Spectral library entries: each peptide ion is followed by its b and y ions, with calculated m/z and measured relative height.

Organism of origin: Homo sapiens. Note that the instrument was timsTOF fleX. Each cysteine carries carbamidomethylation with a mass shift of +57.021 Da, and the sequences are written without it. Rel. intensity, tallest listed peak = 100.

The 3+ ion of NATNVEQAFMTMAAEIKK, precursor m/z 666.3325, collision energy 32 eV
'790.449' '53.5' (y(7))
'828.385' '67.6' (b(8))
'855.931' '81.7' (y(15)(2+))
'891.497' '14.1' (y(8))
'906.455' '32.4' (y(16)(2+))
'941.974' '16.9' (y(17)(2+))
'975.453' '70.4' (b(9))
'1022.537' '100.0' (y(9))

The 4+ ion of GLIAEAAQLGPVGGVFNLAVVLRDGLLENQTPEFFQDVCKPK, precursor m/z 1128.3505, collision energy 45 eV
'867.493' '35.4' (b(9))
'874.445' '100.0' (y(7))
'924.515' '83.1' (b(10))
'933.938' '78.5' (y(15)(2+))
'1021.514' '21.5' (y(8))
'1021.568' '44.6' (b(11))
'1047.022' '33.8' (y(17)(2+))
'1120.636' '32.3' (b(12))
'1211.097' '40.0' (y(20)(2+))

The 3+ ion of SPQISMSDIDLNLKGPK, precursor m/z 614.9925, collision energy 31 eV
'769.493' '16.1' (y(7))
'829.943' '100.0' (y(15)(2+))
'846.366' '79.1' (b(8))
'884.520' '79.1' (y(8))
'959.450' '48.4' (b(9))
'997.604' '16.1' (y(9))
'1074.477' '46.8' (b(10))
'1112.631' '45.2' (y(10))
'1199.663' '66.1' (y(11))

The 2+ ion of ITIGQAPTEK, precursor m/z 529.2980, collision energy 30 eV
'730.373' '12.1' (y(7))
'782.441' '48.3' (b(8))
'843.457' '13.2' (y(8))
'911.483' '47.2' (b(9))
'944.505' '100.0' (y(9))

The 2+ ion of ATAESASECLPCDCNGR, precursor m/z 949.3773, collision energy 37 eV
'878.324' '54.9' (y(7))
'907.346' '11.0' (b(9))
'991.408' '68.1' (y(8))
'1020.430' '100.0' (b(10))
'1151.439' '53.9' (y(9))

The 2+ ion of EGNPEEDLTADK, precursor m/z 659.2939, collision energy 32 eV
'884.363' '22.1' (b(8))
'920.421' '38.1' (y(8))
'985.411' '21.2' (b(9))
'1017.474' '100.0' (y(9))
'1131.516' '31.0' (y(10))

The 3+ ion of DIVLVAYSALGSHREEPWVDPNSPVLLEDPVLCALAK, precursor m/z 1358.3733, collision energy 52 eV
'918.500' '80.8' (y(17)(2+))
'986.534' '21.2' (y(9))
'1062.050' '82.7' (b(19)(2+))
'1119.563' '100.0' (b(20)(2+))
'1167.114' '46.1' (y(21)(2+))

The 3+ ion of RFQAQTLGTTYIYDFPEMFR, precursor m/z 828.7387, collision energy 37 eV
'690.818' '70.3' (y(10)(2+))
'741.342' '40.6' (y(11)(2+))
'902.484' '100.0' (b(8))
'941.419' '36.5' (y(7))
'991.472' '72.9' (y(16)(2+))
'1003.532' '75.7' (b(9))
'1104.482' '64.8' (y(8))

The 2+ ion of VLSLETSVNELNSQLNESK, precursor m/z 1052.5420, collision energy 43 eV
'919.448' '78.6' (y(8))
'943.509' '100.0' (b(9))
'1032.532' '62.5' (y(9))
'1072.552' '44.7' (b(10))
'1185.636' '57.1' (b(11))

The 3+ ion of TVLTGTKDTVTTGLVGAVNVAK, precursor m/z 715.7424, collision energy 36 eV
'870.541' '73.0' (y(9))
'916.510' '67.4' (y(19)(2+))
'917.494' '67.4' (b(9))
'927.562' '82.0' (y(10))
'964.539' '92.1' (b(20)(2+))
'973.052' '100.0' (y(20)(2+))
'1016.562' '65.2' (b(10))
'1028.610' '54.0' (y(11))
'1117.610' '57.3' (b(11))
'1129.658' '54.0' (y(12))
'1275.679' '56.2' (b(13))

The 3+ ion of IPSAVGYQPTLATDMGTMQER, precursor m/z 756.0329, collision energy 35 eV
'563.261' '53.9' (y(4))
'816.425' '16.9' (b(8))
'852.370' '40.0' (y(7))
'913.478' '15.4' (b(9))
'967.397' '95.4' (y(8))
'1014.525' '56.9' (b(10))
'1028.477' '53.9' (y(19)(2+))
'1068.445' '70.8' (y(9))
'1127.609' '30.8' (b(11))
'1139.482' '36.9' (y(10))
'1198.647' '100.0' (b(12))
'1252.566' '35.4' (y(11))

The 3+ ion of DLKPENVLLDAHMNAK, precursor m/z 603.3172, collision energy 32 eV
'786.356' '14.5' (y(7))
'831.419' '65.2' (b(15)(2+))
'899.440' '100.0' (y(8))
'909.504' '39.1' (b(8))
'1012.524' '29.0' (y(9))
'1022.588' '15.9' (b(9))
'1111.593' '55.1' (y(10))
'1137.615' '34.8' (b(10))

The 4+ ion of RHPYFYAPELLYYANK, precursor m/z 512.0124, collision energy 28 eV
'581.277' '68.5' (b(9)(2+))
'658.320' '20.4' (y(5))
'694.362' '18.5' (b(11)(2+))
'701.352' '57.4' (b(5))
'746.380' '100.0' (y(12)(2+))
'864.415' '48.1' (b(6))
'884.488' '48.1' (y(7))
'935.452' '31.5' (b(7))
'1110.583' '44.4' (y(9))
'1161.548' '18.5' (b(9))

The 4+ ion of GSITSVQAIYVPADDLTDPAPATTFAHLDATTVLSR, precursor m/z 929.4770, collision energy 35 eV
'850.952' '49.6' (y(16)(2+))
'857.473' '28.6' (b(9))
'862.463' '9.2' (y(8))
'886.471' '31.1' (y(17)(2+))
'934.997' '10.1' (y(18)(2+))
'975.547' '34.4' (y(9))
'992.510' '100.0' (y(19)(2+))
'1020.536' '23.5' (b(10))
'1043.034' '68.1' (y(20)(2+))
'1112.606' '16.8' (y(10))
'1119.604' '9.2' (b(11))